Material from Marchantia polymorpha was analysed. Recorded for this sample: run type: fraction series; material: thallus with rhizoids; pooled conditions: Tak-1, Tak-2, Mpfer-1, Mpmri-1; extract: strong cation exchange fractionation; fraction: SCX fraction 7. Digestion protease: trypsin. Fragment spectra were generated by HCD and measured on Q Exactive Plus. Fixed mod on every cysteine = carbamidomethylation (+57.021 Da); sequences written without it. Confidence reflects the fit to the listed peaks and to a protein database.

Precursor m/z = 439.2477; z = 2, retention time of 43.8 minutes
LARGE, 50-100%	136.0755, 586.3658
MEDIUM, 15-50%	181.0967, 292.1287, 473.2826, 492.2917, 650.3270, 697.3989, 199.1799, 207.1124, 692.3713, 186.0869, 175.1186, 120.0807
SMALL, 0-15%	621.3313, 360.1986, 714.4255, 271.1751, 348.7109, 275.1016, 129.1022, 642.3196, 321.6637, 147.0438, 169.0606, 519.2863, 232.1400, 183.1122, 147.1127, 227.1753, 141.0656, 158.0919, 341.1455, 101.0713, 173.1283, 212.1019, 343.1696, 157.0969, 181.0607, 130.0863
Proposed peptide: YQLLQGR (confident, 99%)
Modifications: none | Molecular formula: C39H64N12O11 | Precursor mass error: -1.0 ppm | Share of listed intensity explained: 59% | Bonds covered: 6 of 6 | Measured neutral mass: 876.481 Da | Residues the ladder does not order: none
Peak annotations:
* 101.0713 = imm Q
* 136.0755 = imm Y
* 158.0919 = y1-NH3
* 175.1186 = y1
* 186.0869 = internal QG
* 199.1799 = internal LL-CO
* 227.1753 = internal LL
* 232.1400 = y2
* 275.1016 = b2-NH3
* 292.1287 = b2
* 343.1696 = y3-NH3
* 360.1986 = y3
* 473.2826 = y4
* 586.3658 = y5
* 697.3989 = y6-NH3
* 714.4255 = y6